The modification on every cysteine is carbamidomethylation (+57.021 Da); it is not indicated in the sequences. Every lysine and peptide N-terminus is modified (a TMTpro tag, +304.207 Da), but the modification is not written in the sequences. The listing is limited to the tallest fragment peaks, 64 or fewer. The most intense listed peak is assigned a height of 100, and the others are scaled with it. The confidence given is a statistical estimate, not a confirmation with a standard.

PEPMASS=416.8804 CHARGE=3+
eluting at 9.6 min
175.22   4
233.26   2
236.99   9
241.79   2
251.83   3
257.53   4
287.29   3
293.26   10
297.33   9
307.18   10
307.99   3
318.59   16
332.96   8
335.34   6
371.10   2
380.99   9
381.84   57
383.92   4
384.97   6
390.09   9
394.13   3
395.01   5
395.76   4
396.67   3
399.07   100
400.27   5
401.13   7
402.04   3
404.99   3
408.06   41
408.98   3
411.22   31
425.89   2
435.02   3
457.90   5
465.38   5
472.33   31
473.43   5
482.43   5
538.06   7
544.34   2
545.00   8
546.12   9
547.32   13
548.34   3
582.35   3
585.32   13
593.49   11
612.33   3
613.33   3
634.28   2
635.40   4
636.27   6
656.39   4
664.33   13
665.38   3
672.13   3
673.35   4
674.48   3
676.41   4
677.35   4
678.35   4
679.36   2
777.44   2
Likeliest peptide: CQAIHCR, probability 99%
Mods: only the fixed ones | Elemental formula: C44[13C]7H86N16[15N]2O14S2 | Calculated mass: 1247.6188 Da | Precursor error: +0.5 ppm | Intensity explained: 27% | Backbone bonds with an ion: 6 of 6 | Protein match: Leukotriene A-4 hydrolase (LTA4H, P09960) | Protein positions: 136-142 | Protein's organism: Homo sapiens | Precursor neutral mass: 1247.619 Da
Matched peaks:
175.22,y1
335.34,y2
472.33,y3
236.99,y3 2+
585.32,y4
293.26,y4 2+
656.39,y5
465.38,b1
593.49,b2
297.33,b2 2+
664.33,b3
777.44,b4
411.22,p-H2O 3+
473.43,y3 13C
665.38,b3 13C

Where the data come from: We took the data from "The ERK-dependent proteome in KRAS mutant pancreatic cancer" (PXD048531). Sample from Homo sapiens. Recorded for this sample: material: cultured cells; health: pancreatic ductal adenocarcinoma (KRAS mutant); extract: total peptides (global proteome); multiplexed conditions: SCH772984 1 uM vs vehicle (DMSO), 1 h and 24 h; fraction: 16. Peptides were generated by digestion with trypsin. Fragmentation: CID; instrument: Orbitrap Fusion Lumos. Fragment m/z values are accurate only to about 0.5.